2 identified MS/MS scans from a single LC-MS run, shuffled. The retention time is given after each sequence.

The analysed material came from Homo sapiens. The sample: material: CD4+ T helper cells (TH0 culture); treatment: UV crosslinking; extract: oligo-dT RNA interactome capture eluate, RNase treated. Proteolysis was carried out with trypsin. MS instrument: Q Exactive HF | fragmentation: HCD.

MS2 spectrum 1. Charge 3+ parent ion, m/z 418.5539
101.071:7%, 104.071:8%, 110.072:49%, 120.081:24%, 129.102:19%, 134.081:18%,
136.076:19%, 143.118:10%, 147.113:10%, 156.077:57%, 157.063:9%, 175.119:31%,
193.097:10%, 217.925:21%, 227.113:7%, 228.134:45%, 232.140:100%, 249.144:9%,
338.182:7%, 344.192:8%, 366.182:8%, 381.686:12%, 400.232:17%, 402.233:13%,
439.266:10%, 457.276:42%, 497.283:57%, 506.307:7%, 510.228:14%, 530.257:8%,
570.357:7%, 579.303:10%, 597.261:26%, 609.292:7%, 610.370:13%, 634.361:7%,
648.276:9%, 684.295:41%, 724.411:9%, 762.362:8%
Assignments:
175.12 → y1
338.18 → y2
510.23 → y3
597.26 → y4
684.30 → y5
344.19 → b4
457.28 → b5
570.36 → b6
439.27 → b5-H2O
136.08 → imm. Y
Peptide call: KGTGLLSSD(cam)YR - probable, 90%
Recorded at 49.8 min

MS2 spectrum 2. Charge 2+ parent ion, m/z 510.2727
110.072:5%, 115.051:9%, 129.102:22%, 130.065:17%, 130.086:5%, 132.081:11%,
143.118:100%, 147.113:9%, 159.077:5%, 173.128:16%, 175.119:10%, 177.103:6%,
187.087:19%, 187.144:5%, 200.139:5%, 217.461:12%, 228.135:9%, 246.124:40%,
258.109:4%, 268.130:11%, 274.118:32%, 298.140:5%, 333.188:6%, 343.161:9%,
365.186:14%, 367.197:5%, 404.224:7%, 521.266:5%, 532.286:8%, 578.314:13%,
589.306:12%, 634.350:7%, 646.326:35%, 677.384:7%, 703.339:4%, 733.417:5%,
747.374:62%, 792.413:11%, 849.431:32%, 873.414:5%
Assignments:
147.11 → y1
578.31 → y6
677.38 → y7
792.41 → y8
849.43 → y9
228.14 → b2
343.16 → b3
129.10 → y1-H2O
130.09 → y1-NH3
143.12 → a1
200.14 → a2
Peptide call: (cam)-IGDVSSSAVK - probable, 85%
Recorded at 37.2 min